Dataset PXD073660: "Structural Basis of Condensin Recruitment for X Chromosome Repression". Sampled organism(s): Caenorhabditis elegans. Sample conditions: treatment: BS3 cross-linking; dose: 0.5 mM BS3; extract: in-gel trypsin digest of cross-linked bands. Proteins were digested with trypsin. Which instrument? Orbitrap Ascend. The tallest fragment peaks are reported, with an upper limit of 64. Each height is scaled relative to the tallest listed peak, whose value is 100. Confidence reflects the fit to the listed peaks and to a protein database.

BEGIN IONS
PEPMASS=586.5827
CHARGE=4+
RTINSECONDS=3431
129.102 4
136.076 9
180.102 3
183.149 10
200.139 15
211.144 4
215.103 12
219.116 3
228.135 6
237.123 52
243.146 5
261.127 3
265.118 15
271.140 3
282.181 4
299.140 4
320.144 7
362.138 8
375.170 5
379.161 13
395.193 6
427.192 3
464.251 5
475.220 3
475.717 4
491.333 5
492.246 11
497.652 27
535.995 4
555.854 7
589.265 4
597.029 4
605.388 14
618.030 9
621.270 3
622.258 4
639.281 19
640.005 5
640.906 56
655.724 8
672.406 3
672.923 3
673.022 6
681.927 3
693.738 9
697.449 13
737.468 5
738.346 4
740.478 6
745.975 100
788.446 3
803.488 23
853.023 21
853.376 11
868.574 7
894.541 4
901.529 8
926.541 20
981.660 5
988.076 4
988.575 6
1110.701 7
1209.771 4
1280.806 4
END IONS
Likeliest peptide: TYNIM[Oxidation]VDPIAVEIKNRPILK (near certain)
Chemical formula: C106H179N27O30S; Monoisotopic mass: 2342.3032 Da; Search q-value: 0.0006; Source protein: Chromosome condensation protein dpy-27 (dpy-27, P48996); Neutral mass: 2342.302 Da; Residues whose order the peaks leave open: T1-Y2, N15-K20
Peak assignments: y1-H2O at 129.102 | immonium Y at 136.076 | internal PI-CO at 183.149 | internal NI-CO at 200.139 | internal PI at 211.144 | internal VD at 215.103 | internal NI at 228.135 | a2 at 237.123 | internal KN at 243.146 | internal IM[Oxidation] at 261.127 | b2 at 265.118 | internal PIA at 282.181 | b3-NH3 at 362.138 | internal NIM[Oxidation] at 375.170 | b3 at 379.161 | a4 at 464.251 | b4-NH3 at 475.220 | y8^2+ at 491.333 | b4 at 492.246 | y13^3+ at 497.652 | y14^3+ at 535.995 | y9^2+ at 555.854 | y10^2+ at 605.388 | y16^3+ at 618.030 | b5-H2O at 621.270 | b5-NH3 at 622.258 | b5 at 639.281 | y11^2+ at 640.906 | y17^3+ at 655.724 | y18^3+ at 693.738 | y12^2+ at 697.449 | y13-NH3^2+ at 737.468 | b6 at 738.346 | y6 at 740.478 | y13^2+ at 745.975 | y14^2+ at 803.488 | y15^2+ at 853.023 | b7 at 853.376 | y7 at 868.574 | y16-CH4SO^2+ at 894.541 | y16^2+ at 926.541 | y8 at 981.660 | y9 at 1110.701 | y10 at 1209.771 | y11 at 1280.806